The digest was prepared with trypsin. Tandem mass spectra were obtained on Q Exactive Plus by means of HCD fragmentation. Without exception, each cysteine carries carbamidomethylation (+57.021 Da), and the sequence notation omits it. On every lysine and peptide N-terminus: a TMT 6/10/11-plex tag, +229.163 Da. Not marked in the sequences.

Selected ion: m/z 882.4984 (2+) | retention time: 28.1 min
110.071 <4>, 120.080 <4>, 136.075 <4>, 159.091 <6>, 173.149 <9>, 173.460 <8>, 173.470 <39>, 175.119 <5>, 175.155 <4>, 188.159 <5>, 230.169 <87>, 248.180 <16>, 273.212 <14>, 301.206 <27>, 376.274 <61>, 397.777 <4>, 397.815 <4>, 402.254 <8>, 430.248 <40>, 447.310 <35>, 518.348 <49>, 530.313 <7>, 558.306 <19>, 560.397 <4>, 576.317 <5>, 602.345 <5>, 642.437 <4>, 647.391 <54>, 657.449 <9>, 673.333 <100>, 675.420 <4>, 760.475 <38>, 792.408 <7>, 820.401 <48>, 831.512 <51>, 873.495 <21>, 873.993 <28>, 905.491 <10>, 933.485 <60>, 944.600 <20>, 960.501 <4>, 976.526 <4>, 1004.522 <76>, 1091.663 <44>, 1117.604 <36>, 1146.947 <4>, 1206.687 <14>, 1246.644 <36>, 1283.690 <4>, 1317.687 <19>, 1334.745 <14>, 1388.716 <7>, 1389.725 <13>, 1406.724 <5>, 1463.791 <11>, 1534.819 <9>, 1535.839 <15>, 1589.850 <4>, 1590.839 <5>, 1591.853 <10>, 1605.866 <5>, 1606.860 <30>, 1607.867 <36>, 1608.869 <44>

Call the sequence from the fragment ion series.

The neutral mass of the precursor (m/z 882.4984, 2+) is 1762.982 Da.

In the y series, reading runs from the C-terminus and begins at water plus a proton (19.018):
y1 376.274: +357.256 = K(+229.16)
y2 447.310: +71.036 = A
y3 518.348: +71.038 = A
y4 647.391: +129.043 = E
y5 760.475: +113.084 = L/I
y6 831.512: +71.037 = A
y7 944.600: +113.088 = L/I
y8 1091.663: +147.063 = F
y9 1206.687: +115.024 = D
y10 1334.745: +128.058 = Q
y11 1463.791: +129.046 = E
Final y -> MH+: 300.20 = A with the terminal +229.16

b series, read from the N-terminus, starting from a proton (1.007):
b1 301.206: +300.199 = A with the terminal +229.16
b2 430.248: +129.042 = E
b3 558.306: +128.058 = Q
b4 673.333: +115.027 = D
b5 820.401: +147.068 = F
b6 933.485: +113.084 = L/I
b7 1004.522: +71.037 = A
b8 1117.604: +113.082 = L/I
b9 1246.644: +129.040 = E
b10 1317.687: +71.043 = A
b11 1388.716: +71.029 = A
Gap between the last b ion and the whole peptide (MH+, less water): 357.26 = K(+229.16)

The spectrum is assigned to AEQDFLAIEAAK, calculated mass 1762.987 Da. Note that the steps do not separate L from I.

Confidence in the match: 99%
Fragment assignments: 673.333 = b4; 230.169 = intact tag; 1004.522 = b7; 376.274 = y1; 933.485 = b6; 647.391 = y4; 831.512 = y6; 518.348 = y3; 820.401 = b5; 1091.663 = y8; 430.248 = b2; 760.475 = y5; 1117.604 = b8; 1246.644 = b9; 447.310 = y2; 873.993 = precursor-NH3 2+; 301.206 = b1; 873.495 = precursor-H2O 2+; 944.600 = y7; 558.306 = b3; 1317.687 = b10; 1334.745 = y10; 1206.687 = y9; 273.212 = a1; 1463.791 = y11; 905.491 = a6; 402.254 = a2; 1388.716 = b11; 530.313 = a3; 792.408 = a5; 976.526 = a7; 120.080 = imm(F)